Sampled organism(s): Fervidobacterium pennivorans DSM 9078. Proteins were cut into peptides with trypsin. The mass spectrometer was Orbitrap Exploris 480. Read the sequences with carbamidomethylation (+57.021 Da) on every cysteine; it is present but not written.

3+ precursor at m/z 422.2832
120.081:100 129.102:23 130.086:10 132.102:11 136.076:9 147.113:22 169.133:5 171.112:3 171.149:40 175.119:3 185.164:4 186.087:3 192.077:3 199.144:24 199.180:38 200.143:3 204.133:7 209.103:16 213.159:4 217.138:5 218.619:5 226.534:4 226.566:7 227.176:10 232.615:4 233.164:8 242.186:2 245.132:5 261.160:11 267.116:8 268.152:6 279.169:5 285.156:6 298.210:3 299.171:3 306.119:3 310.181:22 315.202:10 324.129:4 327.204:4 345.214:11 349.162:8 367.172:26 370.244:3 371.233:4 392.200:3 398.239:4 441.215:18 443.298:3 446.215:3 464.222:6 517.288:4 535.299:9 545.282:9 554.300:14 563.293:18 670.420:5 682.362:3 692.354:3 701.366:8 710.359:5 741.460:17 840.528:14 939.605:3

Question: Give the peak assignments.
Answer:
ion	m/z
y1 +K	147.113
y3 +PA	315.202
y4 +K	443.298
y6 +NL	670.420
y7 +A	741.460
y7^2+	371.233
y8 +V	840.528
y9 +V	939.605
b2 +LI	227.176
y1-H2O	129.102
y1-NH3	130.086
y6-NH3^2+	327.204
a2	199.180
internal VAN	285.156
internal VVV	298.210
internal ANL	299.171
internal VANL	398.239

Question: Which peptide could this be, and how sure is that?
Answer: LIVVVANLKPAK (near certain)
Probably co-isolated: AHTGPVFLMYK, 3+, precursor 421.89. Ions: b2 209.103, b4 367.172, y3 441.215, b5 464.222, y4 554.300, b6 563.293, y5 701.366, b7 710.359